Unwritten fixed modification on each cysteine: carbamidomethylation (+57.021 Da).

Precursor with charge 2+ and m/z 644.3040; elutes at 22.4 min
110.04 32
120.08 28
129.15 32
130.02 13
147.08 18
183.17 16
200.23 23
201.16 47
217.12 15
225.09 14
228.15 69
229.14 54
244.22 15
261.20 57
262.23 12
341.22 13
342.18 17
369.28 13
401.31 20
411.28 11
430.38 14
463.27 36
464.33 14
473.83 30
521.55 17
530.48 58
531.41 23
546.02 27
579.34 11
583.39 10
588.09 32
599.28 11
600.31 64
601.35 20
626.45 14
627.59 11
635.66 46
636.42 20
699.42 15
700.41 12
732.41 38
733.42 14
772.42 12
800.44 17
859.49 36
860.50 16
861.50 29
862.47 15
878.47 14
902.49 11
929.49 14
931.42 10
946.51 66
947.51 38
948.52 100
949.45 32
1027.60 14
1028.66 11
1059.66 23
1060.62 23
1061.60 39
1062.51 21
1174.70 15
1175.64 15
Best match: LDLSCVHSDNK [high]
Modifications: only the fixed ones
Elemental formula: C52H86N16O20S
Theoretical neutral mass: 1286.5925 Da
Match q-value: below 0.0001
From protein: Micronemal protein 4 (MIC4, Q9XZH7)
Residues: 64-74
Precursor neutral mass: 1286.593 Da
Annotation:
110.04 → immonium H
129.15 → y1-18
147.08 → y1
201.16 → a2
244.22 → y2-17
261.20 → y2
342.18 → b3
401.31 → a4
411.28 → b4-18
430.38 → y7(2+)
463.27 → y4
464.33 → y4 iso1
473.83 → y8(2+)
530.48 → y9(2+)
588.09 → y10(2+)
600.31 → y5
601.35 → y5 iso1
635.66 → parent-18(2+)
699.42 → y6
859.49 → y7
860.50 → y7 iso1
946.51 → y8
947.51 → y8 iso1
1027.60 → b9
1028.66 → b9 iso1
1059.66 → y9
1174.70 → y10

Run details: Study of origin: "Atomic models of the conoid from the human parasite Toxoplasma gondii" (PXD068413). The sample derives from Toxoplasma gondii. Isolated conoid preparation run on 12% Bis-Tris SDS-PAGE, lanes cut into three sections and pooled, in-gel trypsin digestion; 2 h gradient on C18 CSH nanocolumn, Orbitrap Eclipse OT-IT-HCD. Digestion: trypsin. What were the spectra measured on? Orbitrap Eclipse. Fragment tolerance: 0.5 m/z.